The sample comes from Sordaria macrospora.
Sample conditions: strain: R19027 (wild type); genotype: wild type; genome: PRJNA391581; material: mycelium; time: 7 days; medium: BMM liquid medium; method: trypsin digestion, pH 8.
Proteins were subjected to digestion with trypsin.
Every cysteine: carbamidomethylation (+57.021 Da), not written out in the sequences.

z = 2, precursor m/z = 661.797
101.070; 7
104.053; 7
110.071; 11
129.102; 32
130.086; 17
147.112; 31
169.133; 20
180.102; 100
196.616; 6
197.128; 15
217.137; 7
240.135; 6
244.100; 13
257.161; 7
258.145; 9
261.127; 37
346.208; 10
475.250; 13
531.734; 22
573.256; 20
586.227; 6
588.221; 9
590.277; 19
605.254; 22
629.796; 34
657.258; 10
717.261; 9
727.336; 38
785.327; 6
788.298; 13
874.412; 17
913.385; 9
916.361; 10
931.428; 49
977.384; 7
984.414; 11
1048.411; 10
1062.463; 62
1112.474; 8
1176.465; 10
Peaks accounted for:
y1 147.11
y3 346.21
y4 475.25
y5 590.28
y6 727.34
y7 874.41
y8 931.43
y9 1062.46
y9++ 531.73
y10++ 605.25
b2 261.13
b8 977.38
b9 1048.41
y1-H2O 129.10
y1-NH3 130.09
y2-H2O 257.16
y2-NH3 258.15
y5-NH3 573.26
b2-CH4SO 197.13
b8-CH4SO 913.39
b10-CH4SO 1112.47
prec-CH4SO++ 629.80
imm. Q 101.07
imm. M 104.05
imm. H 110.07
Matches:
#1 LM[+15.9949]MGFHDEAQK - 0.99
Monoisotopic mass: 1321.5795 Da; Cleavages seen: 10 of 10; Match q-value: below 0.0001; Protein: V-type proton ATPase catalytic subunit A (SMACR_07533, A0A8S8ZUJ3); Protein positions: 762-772; Order taken from the database: none